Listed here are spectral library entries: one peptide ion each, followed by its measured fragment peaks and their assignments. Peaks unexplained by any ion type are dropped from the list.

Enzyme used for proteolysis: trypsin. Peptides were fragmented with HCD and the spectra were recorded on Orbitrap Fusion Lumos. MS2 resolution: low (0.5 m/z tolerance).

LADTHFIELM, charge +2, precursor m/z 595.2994
150.2 [107] "y1"; 157.1 [107] "a2"; 185.2 [80] "b2"
263.2 [221] "y2"; 510.4 [92] "a5"; 520.4 [46] "b5-H2O"
538.3 [198] "b5"; 539.3 [49] "b5 isotope"; 586.4 [25] "prec-H2O++"
657.4 [143] "a6"; 667.4 [57] "b6-H2O"; 685.4 [503] "b6"
686.4 [180] "b6 isotope"; 770.5 [80] "a7"; 780.4 [46] "b7-H2O"
798.5 [344] "b7"; 799.5 [141] "b7 isotope"; 899.6 [97] "a8"
909.5 [79] "b8-H2O"; 910.5 [41] "b8-H2O isotope"; 927.5 [999] "b8"
928.5 [523] "b8 isotope"; 1005.5 [45] "y8"; 1022.6 [30] "b9-H2O"
1040.5 [161] "b9"; 1041.6 [101] "b9 isotope"; 1076.5 [39] "y9"
Conf.: 99%